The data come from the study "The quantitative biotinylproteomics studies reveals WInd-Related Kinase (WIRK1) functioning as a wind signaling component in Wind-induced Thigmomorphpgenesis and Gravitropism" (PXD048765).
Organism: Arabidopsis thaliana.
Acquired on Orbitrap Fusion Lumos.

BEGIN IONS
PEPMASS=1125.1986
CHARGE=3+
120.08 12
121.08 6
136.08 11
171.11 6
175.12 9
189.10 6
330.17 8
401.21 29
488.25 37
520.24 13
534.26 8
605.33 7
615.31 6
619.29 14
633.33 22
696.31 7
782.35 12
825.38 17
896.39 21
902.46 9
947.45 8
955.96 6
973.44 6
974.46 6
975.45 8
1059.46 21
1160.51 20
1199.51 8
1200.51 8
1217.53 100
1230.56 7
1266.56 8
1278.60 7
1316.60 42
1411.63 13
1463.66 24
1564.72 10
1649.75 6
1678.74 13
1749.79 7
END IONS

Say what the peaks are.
{"y1": 175.12, "y3": 401.21, "y4": 488.25, "y5": 619.29, "y6": 782.35, "y7": 896.39, "y8": 1059.46, "y9": 1160.51, "y10": 1217.53, "y11": 1316.60, "y12": 1463.66, "y13": 1564.72, "y14": 1678.74, "y15": 1749.79, "b3": 330.17, "b5": 534.26, "b6": 633.33, "y10-H2O": 1199.51, "b6-H2O": 615.31, "b9-H2O": 902.46, "a6": 605.33, "int(GL)": 171.11, "imm(F)": 120.08, "imm(Y)": 136.08, "y10-H2O isotope": 1200.51}

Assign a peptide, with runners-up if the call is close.
ITDFGVSTVM[+15.9949]TNTAGLANTFVGTYNYMSPER - high, 99%

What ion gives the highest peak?
The m/z 1217.53 peak is y10, meaning the last 10 residues (GTYNYMSPER), charge 1+.

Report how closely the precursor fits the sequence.
Theory gives m/z 1125.1954; the error is then +2.9 ppm.

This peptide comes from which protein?
Mitogen-activated protein kinase kinase 2 (MKK2, Q9S7U9), residues 208 to 238.

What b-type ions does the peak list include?
b3, b5 and b6.